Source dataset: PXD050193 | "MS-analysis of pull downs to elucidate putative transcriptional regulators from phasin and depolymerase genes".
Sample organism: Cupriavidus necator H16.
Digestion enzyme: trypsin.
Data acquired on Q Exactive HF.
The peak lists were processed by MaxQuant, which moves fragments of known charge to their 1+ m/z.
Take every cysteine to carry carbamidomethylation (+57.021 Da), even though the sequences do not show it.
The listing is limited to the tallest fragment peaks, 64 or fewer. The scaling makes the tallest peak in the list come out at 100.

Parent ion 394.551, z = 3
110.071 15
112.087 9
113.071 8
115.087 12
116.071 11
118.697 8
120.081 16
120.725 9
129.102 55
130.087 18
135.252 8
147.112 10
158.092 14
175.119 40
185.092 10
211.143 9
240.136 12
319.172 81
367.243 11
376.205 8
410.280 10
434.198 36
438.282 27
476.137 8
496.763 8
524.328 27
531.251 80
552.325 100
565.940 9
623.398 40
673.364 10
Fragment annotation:
mz,ion
175.119,y1
319.172,y3
434.198,y4
531.251,y5
367.243,b3
438.282,b4
552.325,b5
158.092,y1-17
524.328,a5
211.143,internal PL
112.087,R-17 immonium
Match: RPLANVPDGSR
Match probability: 99%
PTMs: none | Formula: C49H84N18O16 | Theoretical neutral mass: 1180.6313 Da | Explained intensity: 60% | Order taken from the database: R1-L3, G9-S10